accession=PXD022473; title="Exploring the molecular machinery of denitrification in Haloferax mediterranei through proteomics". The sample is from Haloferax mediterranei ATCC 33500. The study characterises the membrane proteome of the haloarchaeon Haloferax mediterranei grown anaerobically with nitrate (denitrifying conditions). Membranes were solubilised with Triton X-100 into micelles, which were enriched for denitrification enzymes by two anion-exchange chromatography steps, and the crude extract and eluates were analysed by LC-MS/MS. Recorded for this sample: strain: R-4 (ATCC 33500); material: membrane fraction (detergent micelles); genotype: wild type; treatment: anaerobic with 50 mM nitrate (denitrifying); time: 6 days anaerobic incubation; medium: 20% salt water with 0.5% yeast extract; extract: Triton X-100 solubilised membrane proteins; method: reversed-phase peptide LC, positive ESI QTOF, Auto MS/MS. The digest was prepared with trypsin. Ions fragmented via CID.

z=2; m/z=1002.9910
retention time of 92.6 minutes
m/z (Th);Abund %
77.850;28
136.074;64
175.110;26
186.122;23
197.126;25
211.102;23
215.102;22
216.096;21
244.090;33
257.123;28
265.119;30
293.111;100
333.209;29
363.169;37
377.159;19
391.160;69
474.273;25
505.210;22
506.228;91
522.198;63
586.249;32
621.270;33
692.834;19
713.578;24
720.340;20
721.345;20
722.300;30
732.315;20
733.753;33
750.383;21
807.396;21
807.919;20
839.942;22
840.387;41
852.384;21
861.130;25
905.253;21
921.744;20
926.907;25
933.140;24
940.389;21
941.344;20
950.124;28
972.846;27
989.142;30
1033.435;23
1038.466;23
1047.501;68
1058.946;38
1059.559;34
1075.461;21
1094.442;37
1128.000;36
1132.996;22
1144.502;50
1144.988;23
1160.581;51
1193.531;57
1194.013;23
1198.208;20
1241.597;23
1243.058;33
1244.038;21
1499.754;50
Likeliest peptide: YEVNPELIDELESEGLR
ID confidence: 90%
Calculated mass: 2003.9688 Da
Precursor error: -0.7 ppm
Cleavages seen: 7 of 16
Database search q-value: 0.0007
Taxon: Haloferax mediterranei
Order taken from the database: Y1-E2, P5-E6, D9-S13, E14-R17
Peak labels: 136.074 immonium Y; 265.119 a2; 293.111 b2; 474.273 y4; 506.228 b4; 586.249 b5-NH3; 732.315 b6; 750.383 y13(2+); 807.396 y14(2+); 1047.501 y9; 1160.581 y10; 1499.754 y13